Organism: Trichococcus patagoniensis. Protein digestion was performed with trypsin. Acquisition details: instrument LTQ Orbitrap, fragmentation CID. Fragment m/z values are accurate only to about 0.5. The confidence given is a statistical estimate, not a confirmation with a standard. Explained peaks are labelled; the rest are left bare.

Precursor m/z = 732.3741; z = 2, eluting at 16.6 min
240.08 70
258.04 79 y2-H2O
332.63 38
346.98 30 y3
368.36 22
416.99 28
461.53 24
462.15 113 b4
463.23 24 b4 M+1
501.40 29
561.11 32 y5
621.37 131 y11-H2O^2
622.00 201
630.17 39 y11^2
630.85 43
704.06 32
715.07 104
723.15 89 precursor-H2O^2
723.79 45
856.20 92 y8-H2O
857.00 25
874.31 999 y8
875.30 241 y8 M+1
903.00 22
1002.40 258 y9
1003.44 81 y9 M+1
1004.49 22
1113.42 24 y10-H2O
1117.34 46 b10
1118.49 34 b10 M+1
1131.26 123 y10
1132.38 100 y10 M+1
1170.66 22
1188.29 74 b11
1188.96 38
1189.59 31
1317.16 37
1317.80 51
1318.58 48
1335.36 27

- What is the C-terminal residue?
  K, that is, lysine.

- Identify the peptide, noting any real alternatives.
  GFQEKPSETLAEK
Assignment confidence: firm

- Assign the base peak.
  The ion observed at m/z 874.31 is y8. It represents the last 8 residues (PSETLAEK), charge 1+.